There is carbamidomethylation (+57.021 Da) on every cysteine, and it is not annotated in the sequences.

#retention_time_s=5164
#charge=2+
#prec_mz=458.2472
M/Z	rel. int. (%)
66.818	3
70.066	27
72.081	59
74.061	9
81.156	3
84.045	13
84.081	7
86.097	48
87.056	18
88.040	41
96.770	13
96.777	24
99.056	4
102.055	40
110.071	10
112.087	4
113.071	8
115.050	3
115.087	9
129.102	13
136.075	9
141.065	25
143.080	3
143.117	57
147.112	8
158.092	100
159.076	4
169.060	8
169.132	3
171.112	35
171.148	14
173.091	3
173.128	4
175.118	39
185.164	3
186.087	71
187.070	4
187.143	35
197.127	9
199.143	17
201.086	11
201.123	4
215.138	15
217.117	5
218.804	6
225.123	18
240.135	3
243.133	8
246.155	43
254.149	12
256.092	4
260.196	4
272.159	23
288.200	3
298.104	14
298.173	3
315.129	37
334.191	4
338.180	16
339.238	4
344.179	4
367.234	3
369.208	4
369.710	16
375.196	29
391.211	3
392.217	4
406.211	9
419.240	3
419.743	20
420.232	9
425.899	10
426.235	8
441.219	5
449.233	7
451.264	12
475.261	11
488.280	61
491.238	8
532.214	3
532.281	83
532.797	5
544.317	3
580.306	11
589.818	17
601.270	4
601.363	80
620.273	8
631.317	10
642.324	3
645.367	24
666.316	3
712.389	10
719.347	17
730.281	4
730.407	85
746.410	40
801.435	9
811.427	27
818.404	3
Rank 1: GGAEALQ(deam)LR
Estimated probability: 80%
Lower-ranked matches: GGAELAQ(deam)LR [15%]
Observed mass: 914.480 Da
Labelled peaks, assuming the first:
175.118	y1
288.200	y2
601.363	y5
730.407	y6
115.050	b2
186.087	b3
315.129	b4
712.389	y6-H2O
392.217	y7-H2O++
87.056	a2
158.092	a3
84.045	E-H2O immonium
86.097	L/I immonium
102.055	E immonium
112.087	R-NH3 immonium

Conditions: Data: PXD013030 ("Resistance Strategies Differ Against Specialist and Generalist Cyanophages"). Experimental condition: organism: Synechococcus; treatment: cyanophage infection. The enzyme used for digestion was trypsin. MS/MS on Q Exactive, fragmentation by HCD.